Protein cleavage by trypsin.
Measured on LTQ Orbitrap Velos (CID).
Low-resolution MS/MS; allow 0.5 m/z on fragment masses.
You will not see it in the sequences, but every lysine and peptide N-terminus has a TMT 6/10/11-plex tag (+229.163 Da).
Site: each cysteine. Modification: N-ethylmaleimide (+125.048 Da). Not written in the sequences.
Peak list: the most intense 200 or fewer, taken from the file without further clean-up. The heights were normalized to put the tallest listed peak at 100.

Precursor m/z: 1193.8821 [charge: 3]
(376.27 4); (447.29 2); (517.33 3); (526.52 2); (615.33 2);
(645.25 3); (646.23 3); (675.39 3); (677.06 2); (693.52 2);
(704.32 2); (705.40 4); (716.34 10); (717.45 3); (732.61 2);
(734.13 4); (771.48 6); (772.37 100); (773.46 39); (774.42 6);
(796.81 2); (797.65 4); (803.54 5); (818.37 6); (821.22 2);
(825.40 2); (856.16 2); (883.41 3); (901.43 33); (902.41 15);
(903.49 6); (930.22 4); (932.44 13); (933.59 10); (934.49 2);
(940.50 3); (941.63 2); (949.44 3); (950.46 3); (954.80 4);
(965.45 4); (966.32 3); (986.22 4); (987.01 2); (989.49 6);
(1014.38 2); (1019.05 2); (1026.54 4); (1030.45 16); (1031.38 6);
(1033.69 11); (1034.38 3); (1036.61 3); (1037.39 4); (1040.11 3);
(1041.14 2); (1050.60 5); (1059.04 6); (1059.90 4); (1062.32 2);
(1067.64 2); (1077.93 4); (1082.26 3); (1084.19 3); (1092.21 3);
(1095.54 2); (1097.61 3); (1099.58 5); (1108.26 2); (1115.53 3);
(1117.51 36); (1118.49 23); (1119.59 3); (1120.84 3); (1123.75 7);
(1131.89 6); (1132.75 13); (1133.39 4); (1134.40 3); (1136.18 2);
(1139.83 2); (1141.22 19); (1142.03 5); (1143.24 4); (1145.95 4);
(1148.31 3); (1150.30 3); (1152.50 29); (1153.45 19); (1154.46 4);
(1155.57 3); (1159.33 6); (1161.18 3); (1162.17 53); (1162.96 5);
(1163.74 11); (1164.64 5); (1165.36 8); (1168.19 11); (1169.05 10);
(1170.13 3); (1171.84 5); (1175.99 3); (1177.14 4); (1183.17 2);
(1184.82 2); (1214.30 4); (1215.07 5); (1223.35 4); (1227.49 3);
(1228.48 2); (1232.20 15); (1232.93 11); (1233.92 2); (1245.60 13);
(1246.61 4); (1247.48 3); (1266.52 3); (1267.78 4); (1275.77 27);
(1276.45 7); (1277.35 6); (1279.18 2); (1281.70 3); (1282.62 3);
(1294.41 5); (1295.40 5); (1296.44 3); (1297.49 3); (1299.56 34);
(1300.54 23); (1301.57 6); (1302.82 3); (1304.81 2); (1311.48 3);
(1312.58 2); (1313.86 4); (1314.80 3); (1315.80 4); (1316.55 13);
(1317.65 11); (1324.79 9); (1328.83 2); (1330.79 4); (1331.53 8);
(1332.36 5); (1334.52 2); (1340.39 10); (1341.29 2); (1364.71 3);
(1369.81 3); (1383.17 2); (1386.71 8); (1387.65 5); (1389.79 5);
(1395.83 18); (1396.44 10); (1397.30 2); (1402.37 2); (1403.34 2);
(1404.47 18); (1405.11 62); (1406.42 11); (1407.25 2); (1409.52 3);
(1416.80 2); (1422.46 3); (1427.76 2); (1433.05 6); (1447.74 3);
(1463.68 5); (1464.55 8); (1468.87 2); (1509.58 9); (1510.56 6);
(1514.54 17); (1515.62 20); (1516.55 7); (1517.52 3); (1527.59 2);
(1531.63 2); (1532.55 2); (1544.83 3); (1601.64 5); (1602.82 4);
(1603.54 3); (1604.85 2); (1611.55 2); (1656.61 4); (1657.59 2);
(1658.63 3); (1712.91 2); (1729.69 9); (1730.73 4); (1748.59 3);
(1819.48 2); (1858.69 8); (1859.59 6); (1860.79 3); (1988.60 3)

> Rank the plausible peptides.
1) EGTQASEGYFSQSQEEEFAQSEEPCAK: 99%

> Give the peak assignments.
ion	m/z
y1	376.27
y2	447.29
y3	675.39
y4	772.37
y5	901.43
y6	1030.45
y7	1117.51
y8	1245.60
y9	1316.55
y10	1463.68
y15²⁺	1033.69
y17²⁺	1141.22
y20²⁺	1324.79
b3	517.33
b4	645.25
b5	716.34
b7	932.44
b8	989.49
b9	1152.50
b10	1299.56
b11	1386.71
b12	1514.54
b13	1601.64
b14	1729.69
b18²⁺	1132.75
b19²⁺	1168.19
b20²⁺	1232.20
b21²⁺	1275.77
b22²⁺	1340.39
b23²⁺	1404.47
y5-H2O	883.41
b23-H2O²⁺	1395.83
b5 isotope	717.45
y4 isotope	773.46
y5 isotope	902.41
b7 isotope	933.59
y6 isotope	1031.38
y7 isotope	1118.49
b9 isotope	1153.45
y8 isotope	1246.61
b10 isotope	1300.54
y9 isotope	1317.65
b11 isotope	1387.65
b13 isotope	1602.82
b14 isotope	1730.73

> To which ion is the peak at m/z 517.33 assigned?
The ion observed at m/z 517.33 is b3. It represents the first 3 residues (EGT), charge 1+.

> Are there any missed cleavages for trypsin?
None present.

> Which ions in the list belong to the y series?
y1, y2, y3, y4, y5, y6, y7, y8, y9, y10, y15, y17 and y20.